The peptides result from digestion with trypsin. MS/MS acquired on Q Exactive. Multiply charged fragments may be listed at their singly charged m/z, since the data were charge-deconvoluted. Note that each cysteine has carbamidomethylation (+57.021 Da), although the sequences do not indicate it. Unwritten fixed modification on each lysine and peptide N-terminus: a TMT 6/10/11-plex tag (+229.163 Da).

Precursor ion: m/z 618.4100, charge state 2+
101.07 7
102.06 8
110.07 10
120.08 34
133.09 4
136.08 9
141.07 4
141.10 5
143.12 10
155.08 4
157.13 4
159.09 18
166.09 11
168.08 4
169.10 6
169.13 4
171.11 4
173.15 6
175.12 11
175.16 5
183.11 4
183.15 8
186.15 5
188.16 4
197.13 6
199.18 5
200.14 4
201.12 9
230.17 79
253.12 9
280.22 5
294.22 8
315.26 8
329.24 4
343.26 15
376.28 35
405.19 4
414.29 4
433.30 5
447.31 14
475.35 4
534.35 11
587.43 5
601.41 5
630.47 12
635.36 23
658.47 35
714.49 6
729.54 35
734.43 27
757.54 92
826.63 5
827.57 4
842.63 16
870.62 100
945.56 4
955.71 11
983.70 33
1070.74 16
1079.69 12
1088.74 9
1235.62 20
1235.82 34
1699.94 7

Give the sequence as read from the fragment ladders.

In neutral form, the 2+ precursor at m/z 618.4100 has a mass of 1234.805 Da.

b ladder, starting at 1.007 for a proton, read from the N-terminus:
b1 587.43: +586.42 = K(+229.16) with the terminal +229.16
b2 658.47: +71.04 = A
b3 757.54: +99.07 = V
b4 870.62: +113.08 = L/I
b5 983.70: +113.08 = L/I
b6 1070.74: +87.04 = S
MH+ minus water minus the last b ion: 147.06 = F

Sequence matched: KAVLLSF (theoretical mass 1234.805 Da). Caveat: nothing in these steps tells L from I.

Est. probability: 98%
Annotation: b4 at 870.62; b3 at 757.54; whole tag at 230.17; a3 at 729.54; b2 at 658.47; prec at 1235.82; immonium F at 120.08; b5 at 983.70; a4 at 842.63; b6 at 1070.74; a2 at 630.47; y1 at 166.09; a5 at 955.71; internal AV-CO at 143.12; y2 at 253.12; internal LS at 201.12; b1 at 587.43; internal AV at 171.11; internal LS-H2O at 183.11